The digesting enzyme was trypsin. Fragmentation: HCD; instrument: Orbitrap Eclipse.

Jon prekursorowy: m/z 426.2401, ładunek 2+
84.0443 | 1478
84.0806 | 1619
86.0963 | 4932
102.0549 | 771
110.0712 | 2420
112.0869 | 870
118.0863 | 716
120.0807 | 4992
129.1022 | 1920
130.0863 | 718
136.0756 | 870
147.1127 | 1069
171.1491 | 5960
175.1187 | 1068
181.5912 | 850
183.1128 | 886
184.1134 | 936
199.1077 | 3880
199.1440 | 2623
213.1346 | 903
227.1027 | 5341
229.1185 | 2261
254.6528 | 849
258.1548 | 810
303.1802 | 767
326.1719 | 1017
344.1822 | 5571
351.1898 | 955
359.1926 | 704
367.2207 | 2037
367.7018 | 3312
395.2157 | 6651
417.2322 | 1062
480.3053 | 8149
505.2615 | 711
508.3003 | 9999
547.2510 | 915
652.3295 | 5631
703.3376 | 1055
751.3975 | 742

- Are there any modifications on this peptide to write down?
  None.

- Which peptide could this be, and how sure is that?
  RTHLPEV
Assignment confidence: strong

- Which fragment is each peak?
  imm E-H2O	84.0443
imm L/I	86.0963
imm E	102.0549
imm H	110.0712
imm R-NH3	112.0869
y1	118.0863
int(PE-CO)	199.1077
int(PE)	227.1027
y2-H2O	229.1185
b4++	254.6528
b2	258.1548
b5++	303.1802
y3-H2O	326.1719
y3	344.1822
b6-NH3++	359.1926
a3	367.2207
b6++	367.7018
b3	395.2157
prec-H2O++	417.2322
a4	480.3053
b4	508.3003